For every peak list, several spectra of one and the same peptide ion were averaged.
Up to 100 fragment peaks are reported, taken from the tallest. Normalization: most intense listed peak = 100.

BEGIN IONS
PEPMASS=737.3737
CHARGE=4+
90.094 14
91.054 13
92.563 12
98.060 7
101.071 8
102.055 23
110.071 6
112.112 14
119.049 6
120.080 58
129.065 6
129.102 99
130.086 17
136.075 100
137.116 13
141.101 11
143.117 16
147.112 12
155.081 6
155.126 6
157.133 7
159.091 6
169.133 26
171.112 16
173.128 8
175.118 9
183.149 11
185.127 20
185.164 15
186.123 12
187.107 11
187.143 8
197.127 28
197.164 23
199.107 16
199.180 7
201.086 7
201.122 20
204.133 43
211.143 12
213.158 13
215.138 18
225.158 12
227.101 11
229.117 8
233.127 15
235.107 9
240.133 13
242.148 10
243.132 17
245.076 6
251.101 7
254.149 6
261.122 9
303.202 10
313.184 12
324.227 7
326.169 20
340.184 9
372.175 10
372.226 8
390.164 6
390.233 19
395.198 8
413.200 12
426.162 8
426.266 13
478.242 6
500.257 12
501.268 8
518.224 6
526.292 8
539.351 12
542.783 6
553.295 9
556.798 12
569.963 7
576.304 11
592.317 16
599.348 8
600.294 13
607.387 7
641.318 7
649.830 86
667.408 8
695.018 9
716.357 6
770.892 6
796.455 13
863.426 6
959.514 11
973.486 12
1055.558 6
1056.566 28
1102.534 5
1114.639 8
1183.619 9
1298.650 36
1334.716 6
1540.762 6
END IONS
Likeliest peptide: (+71.04)-VGESLDRTAIADIEKGLEDFYYSVGK, probability 0.90
Bond coverage: 9 of 25
Fragment ions: y1 147.112 | y2 204.133 | y3 303.202 | y4 390.233 | y5 553.295 | y6 716.357 | y7 863.426 | b1 171.112 | b16^3 576.304 | y1-H2O 129.102 | y1-NH3 130.086 | y2-H2O 186.123 | y2-NH3 187.107 | y4-H2O 372.226 | b12-H2O^2 641.318 | a1 143.117 | int. DFY 426.162 | imm E 102.055 | imm F 120.080 | imm Y 136.075

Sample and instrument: Taxon: Escherichia coli. Fragmentation used: HCD.